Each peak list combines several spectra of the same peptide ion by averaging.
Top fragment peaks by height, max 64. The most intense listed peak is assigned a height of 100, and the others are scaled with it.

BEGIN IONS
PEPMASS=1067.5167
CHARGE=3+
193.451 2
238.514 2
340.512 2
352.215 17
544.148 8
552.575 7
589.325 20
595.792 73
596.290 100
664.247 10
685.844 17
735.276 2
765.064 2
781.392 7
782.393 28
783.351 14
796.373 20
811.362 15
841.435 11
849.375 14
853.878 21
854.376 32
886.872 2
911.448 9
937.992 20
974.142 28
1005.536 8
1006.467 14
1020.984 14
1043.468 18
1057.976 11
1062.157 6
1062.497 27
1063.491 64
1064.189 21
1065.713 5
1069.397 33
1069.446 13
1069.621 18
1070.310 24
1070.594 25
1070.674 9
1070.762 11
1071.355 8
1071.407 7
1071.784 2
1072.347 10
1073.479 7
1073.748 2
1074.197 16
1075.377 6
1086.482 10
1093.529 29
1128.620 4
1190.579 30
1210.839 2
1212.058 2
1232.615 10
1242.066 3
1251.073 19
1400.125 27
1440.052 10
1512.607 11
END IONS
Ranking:
- SQFILNHEGLQQVDASDQPPSQSPGHLDR, 0.60
- something else, 0.40
Peak identities:
589.325,b5
595.792,y11 2+
596.290,y11 2+ iso1
781.392,y7
796.373,y15 2+
853.878,y16 2+
854.376,y16 2+ iso1
1093.529,y10
1190.579,y11

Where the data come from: Derived from Zea mays. The data were collected using CID fragmentation.